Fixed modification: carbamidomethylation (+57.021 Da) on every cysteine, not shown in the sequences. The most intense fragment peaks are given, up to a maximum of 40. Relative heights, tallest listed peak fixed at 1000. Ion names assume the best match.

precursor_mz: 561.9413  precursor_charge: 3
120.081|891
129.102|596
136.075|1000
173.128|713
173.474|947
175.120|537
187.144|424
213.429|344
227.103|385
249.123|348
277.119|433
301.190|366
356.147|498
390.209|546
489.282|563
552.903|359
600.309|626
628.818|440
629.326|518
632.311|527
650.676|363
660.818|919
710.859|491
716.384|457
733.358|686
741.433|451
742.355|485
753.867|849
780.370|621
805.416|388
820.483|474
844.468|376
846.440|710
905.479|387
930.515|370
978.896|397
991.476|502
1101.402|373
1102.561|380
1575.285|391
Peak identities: y1 = 175.12, y6 = 780.37, y10²⁺ = 632.31, y11²⁺ = 660.82, y12²⁺ = 742.36, y6-CH4SO = 716.38, y9-CH4SO = 1102.56, y10-CH4SO²⁺ = 600.31, a2 = 173.13, int PEE = 356.15, immonium Y = 136.08
Sequence: LSYGPEEKDM(+15.99)IVMR
Conf.: 50%
Not ruled out: LSYGPEEKDMIVM(+15.99)R - 35%
The fragments leave the site open.
Protein's organism: Mus musculus | Precursor neutral mass: 1682.802 Da

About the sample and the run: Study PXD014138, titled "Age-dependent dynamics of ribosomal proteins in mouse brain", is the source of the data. Sample source (organism): Mus musculus. Sample conditions: strain: CD-1 IGS. Digestion of the proteins employed trypsin. The spectra were recorded on Orbitrap Fusion.